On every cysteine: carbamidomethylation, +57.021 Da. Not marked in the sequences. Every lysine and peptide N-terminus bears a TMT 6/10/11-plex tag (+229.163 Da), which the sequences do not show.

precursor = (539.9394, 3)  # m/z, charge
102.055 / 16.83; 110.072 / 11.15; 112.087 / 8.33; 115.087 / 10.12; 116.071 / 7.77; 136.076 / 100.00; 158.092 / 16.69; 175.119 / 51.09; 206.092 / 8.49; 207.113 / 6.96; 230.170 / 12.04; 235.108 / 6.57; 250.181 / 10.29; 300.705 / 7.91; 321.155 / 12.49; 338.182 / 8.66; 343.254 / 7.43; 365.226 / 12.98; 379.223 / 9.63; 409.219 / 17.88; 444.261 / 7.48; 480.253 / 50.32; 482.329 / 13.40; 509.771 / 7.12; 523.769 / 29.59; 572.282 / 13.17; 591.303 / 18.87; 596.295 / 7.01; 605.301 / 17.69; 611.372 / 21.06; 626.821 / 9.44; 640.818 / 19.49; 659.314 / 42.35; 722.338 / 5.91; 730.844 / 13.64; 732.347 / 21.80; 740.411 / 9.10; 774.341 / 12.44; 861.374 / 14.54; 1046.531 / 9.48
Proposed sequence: IREESDSYAYR [very strong]
Molecular formula: C67[13C]4H109N18[15N]O24; Calculated monoisotopic mass: 1616.7997 Da; Error: -2.1 ppm; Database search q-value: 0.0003; Residues whose order the peaks leave open: none
Explained peaks: 136.076 -> imm(Y), 175.119 -> y(1), 480.253 -> b(6)++, 659.314 -> y(5), 523.769 -> b(7)++, 611.372 -> b(3)-NH3, 640.818 -> b(9)++, 409.219 -> y(3), 605.301 -> b(8)++, 102.055 -> imm(E), 158.092 -> y(1)-NH3, 861.374 -> y(7), 482.329 -> b(2)-NH3, 572.282 -> y(4), 321.155 -> y(2)-NH3, 774.341 -> y(6), 230.170 -> cleaved tag, 250.181 -> b(2)++, 379.223 -> b(4)++, 1046.531 -> b(7), 740.411 -> b(4)-NH3, 338.182 -> y(2), 112.087 -> imm(R-NH3), 343.254 -> b(1), 596.295 -> b(8)-H2O++, 207.113 -> internal YA-CO, 235.108 -> internal YA

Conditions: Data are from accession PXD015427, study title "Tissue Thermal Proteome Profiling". Sample source (organism): Rattus norvegicus. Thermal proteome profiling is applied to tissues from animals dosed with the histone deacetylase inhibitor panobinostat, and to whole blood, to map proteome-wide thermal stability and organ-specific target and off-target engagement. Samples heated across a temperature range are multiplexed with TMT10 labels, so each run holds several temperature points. The digest was prepared with trypsin. For these measurements the instrument was Q Exactive and fragmentation was done by HCD.